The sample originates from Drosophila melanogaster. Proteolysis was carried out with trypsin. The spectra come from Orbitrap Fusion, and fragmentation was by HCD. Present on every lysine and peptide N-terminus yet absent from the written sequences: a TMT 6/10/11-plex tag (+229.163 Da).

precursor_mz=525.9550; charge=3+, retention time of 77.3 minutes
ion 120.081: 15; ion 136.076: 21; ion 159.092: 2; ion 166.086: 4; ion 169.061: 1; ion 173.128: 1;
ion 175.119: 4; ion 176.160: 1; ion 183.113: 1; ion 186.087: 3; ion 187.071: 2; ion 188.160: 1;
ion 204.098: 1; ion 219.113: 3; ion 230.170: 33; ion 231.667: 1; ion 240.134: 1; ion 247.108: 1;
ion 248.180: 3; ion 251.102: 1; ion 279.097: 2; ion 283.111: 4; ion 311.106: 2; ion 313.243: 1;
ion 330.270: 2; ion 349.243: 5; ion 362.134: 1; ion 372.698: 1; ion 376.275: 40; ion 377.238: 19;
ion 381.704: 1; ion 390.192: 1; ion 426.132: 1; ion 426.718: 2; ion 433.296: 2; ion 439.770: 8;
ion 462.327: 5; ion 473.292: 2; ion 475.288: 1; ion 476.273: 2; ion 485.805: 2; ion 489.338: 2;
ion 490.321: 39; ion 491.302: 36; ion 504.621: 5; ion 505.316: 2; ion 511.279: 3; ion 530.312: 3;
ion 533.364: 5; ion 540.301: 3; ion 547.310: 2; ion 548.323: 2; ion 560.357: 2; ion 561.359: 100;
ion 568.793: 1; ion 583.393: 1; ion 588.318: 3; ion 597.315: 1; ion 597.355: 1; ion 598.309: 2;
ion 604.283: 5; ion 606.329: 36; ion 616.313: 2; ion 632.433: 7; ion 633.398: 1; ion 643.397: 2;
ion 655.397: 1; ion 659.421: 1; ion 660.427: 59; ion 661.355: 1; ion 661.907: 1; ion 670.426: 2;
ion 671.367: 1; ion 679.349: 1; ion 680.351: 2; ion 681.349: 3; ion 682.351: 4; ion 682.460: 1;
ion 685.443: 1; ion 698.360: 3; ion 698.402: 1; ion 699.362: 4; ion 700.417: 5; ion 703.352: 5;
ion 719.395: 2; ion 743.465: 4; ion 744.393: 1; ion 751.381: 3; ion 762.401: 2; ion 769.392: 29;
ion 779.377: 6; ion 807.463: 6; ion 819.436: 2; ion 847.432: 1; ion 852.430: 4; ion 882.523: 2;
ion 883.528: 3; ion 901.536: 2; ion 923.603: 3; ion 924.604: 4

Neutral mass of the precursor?
Evaluating 3 × (m/z − 1.00728) gives 1574.843 Da.

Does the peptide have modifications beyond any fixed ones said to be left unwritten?
Yes, this peptide has oxidation on M5.

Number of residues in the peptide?
Residue count: 9.

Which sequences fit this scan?
FIAVM[+15.9949]YDDK
Assignment confidence: 0.99

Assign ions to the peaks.
561.359 (b3), 660.427 (b4), 376.275 (y1), 490.321 (b2), 491.302 (y2), 606.329 (y3), 230.170 (whole tag), 769.392 (y4), 136.076 (imm Y), 377.238 (b1), 120.081 (imm F), 632.433 (a4), 807.463 (b5), 462.327 (a2), 349.243 (a1), 533.364 (a3), 504.621 (precursor-CH4SO+++), 283.111 (int(M[+15.9949]Y-CO)), 852.430 (y5-CH4SO), 743.465 (b5-CH4SO), 588.318 (y3-H2O), 751.381 (y4-H2O), 473.292 (y2-H2O), 279.097 (int(YD)), 311.106 (int(M[+15.9949]Y)), 251.102 (int(YD-CO)), 426.132 (int(M[+15.9949]YD))

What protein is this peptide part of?
AT21416p (Past1, Q8T8W3), residues 100 to 108.

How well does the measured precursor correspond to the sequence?
Computed m/z 525.9546, giving +0.7 ppm error.